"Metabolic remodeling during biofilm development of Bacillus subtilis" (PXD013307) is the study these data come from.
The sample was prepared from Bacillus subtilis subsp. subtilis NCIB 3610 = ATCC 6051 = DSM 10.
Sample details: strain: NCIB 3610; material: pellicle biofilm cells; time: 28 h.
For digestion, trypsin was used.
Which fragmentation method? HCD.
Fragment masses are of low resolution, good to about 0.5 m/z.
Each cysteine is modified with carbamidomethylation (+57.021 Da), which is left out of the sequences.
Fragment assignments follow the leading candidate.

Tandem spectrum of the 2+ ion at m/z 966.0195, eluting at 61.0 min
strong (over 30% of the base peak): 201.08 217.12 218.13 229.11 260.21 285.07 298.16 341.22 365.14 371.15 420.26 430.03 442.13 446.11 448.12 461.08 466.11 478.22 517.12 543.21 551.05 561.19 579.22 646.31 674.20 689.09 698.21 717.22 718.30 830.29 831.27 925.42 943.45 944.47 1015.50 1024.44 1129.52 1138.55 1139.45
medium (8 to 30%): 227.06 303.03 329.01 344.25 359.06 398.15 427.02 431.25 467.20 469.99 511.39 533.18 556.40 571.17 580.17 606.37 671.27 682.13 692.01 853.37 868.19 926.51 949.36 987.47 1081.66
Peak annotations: 218.13 = y2, 285.07 = b4-H2O, 303.03 = b4, 365.14 = y3, 448.12 = b5-H2O, 466.11 = b5, 478.22 = y4, 561.19 = b6-H2O, 579.22 = b6, 580.17 = b6 isotope, 698.21 = y6, 925.42 = y9, 926.51 = y9 isotope, 1024.44 = y10, 1081.66 = y11, 1138.55 = y12, 1139.45 = y12 isotope
Proposed peptide: SGGTYLITGGVGGLGYLFAK 0.99
Modifications: none | Molecular formula: C90H139N21O26 | Error: +2.3 ppm | Intensity explained: 32% | Organism: Bacillus subtilis | Measured neutral mass: 1930.024 Da | Order not fixed by the main ion series: S1-T4, I7-T8, G12-L14, G15-Y16, A19-K20